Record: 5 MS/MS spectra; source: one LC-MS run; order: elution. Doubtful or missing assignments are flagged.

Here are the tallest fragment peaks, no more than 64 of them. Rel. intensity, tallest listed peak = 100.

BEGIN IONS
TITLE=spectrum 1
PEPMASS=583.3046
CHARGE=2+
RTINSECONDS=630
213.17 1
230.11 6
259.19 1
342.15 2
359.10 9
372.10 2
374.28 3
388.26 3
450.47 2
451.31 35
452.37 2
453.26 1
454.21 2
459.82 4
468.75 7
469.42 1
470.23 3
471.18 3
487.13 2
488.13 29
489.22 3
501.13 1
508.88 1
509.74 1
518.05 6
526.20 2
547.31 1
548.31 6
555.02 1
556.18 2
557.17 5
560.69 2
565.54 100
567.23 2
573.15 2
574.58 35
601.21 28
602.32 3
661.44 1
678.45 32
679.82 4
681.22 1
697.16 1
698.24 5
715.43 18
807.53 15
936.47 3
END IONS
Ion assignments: none
Interpretation: no confident match

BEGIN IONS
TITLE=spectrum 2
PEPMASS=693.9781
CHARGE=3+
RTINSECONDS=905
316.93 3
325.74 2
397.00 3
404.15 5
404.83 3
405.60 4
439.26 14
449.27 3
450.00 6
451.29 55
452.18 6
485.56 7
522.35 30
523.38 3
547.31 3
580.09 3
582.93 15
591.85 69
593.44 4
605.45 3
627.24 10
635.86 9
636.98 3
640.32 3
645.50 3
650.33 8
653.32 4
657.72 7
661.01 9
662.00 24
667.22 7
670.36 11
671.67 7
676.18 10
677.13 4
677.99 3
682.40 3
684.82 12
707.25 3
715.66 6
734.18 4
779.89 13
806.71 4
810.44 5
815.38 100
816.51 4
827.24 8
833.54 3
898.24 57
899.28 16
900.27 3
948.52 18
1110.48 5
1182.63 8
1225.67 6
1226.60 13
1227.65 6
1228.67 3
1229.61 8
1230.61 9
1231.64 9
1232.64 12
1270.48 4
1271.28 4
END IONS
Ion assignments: 451.29 y1, 522.35 y2, 650.33 y3, 325.74 y3^2, 810.44 y4, 1182.63 y7, 591.85 y7^2, 627.24 y8^2, 667.22 b3, 827.24 b4, 898.24 b5, 1110.48 b7, 1270.48 b8, 635.86 b8^2, 779.89 b10^2, 815.38 b11^2, 582.93 y7-H2O^2, 452.18 y1 13C, 523.38 y2 13C, 899.28 b5 13C
Interpretation: [TMTpro]-DC[Carbamidomethyl]SC[Carbamidomethyl]APDC[Carbamidomethyl]C[Carbamidomethyl]QAK[TMTpro]
P(correct): 0.99
Chemical formula: C69[13C]14H136N20[15N]4O29S4
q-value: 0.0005

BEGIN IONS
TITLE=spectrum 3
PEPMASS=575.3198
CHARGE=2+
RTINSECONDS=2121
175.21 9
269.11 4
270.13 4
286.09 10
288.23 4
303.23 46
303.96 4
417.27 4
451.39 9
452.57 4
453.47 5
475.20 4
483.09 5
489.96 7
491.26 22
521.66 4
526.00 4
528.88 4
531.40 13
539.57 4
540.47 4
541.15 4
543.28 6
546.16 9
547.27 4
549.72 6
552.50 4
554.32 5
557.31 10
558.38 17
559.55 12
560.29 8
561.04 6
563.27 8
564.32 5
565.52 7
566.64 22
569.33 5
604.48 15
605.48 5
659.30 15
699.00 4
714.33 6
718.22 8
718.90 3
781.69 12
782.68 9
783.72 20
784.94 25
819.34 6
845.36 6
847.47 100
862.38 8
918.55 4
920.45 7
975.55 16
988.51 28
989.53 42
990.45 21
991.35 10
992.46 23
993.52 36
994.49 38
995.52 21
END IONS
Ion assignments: 175.21 y1, 303.23 y2, 475.20 y4, 546.16 y5, 659.30 y6, 491.26 b1, 604.48 b2, 847.47 b5, 975.55 b6, 286.09 y2-NH3, 566.64 precursor-H2O^2, 547.27 y5 13C, 605.48 b2 13C
Interpretation: [TMTpro]-WIADGQR
P(correct): 0.35

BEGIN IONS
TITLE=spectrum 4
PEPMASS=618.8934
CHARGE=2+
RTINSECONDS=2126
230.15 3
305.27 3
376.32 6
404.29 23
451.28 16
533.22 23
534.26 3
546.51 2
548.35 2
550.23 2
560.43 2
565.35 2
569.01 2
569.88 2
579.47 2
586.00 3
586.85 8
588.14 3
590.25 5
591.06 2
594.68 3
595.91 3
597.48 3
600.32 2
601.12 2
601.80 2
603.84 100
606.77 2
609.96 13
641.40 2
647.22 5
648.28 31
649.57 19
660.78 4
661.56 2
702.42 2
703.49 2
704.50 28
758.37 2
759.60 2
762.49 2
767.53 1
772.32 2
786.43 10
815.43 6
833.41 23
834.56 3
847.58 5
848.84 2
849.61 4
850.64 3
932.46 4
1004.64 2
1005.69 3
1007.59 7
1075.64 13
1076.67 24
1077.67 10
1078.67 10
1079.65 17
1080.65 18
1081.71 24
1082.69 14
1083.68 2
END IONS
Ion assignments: none
Interpretation: not identified

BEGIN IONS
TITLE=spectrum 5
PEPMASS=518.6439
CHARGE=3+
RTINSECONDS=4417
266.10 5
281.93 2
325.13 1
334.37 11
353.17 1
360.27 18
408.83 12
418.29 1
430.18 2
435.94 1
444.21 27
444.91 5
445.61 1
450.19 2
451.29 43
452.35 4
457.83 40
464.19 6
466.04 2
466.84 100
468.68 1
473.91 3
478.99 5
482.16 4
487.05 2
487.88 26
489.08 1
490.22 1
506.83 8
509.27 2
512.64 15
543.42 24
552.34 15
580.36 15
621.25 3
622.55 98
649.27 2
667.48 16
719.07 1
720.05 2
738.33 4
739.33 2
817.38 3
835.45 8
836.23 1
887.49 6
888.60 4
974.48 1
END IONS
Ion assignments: 451.29 y1, 580.36 y2, 667.48 y3, 334.37 y3^2, 738.33 y4, 835.45 y5, 466.84 y6^2, 509.27 b2, 622.55 b3, 360.27 b4^2, 408.83 b5^2, 887.49 b6, 444.21 b6^2, 487.88 b7^2, 552.34 b8^2, 649.27 y3-H2O, 457.83 y6-H2O^2, 543.42 b8-H2O^2, 512.64 precursor-H2O^3, 452.35 y1 13C, 739.33 y4 13C, 888.60 b6 13C
Interpretation: [TMTpro]-GFLPPASEK[TMTpro]
P(correct): 0.99
Chemical formula: C60[13C]14H118N12[15N]4O19
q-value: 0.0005

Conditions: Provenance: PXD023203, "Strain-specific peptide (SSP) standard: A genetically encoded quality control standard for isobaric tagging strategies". Sample organism: Mus musculus. A TMTpro 16-plex reference sample built from liver proteomes of eight genetically divergent mouse strains serves as a standard to measure reporter-ion interference, using peptides carrying strain-specific missense variants. The same mixed standard was injected in triplicate with three acquisition methods (high-resolution MS2, SPS-MS3, real-time-search MS3), each with and without FAIMS ion mobility. Sample details: material: liver; mixed channels: liver from 8 mouse strains (129S1/SvImJ, A/J, C57BL/6J, CAST/EiJ, NOD/ShiLtJ, NZO/HlLtJ, PWK/PhJ, WSB/EiJ). Cleavage enzyme: trypsin. The peptide ions were fragmented by CID; the mass spectrometer was Orbitrap Eclipse. Expect fragment mass errors of up to 0.5 m/z.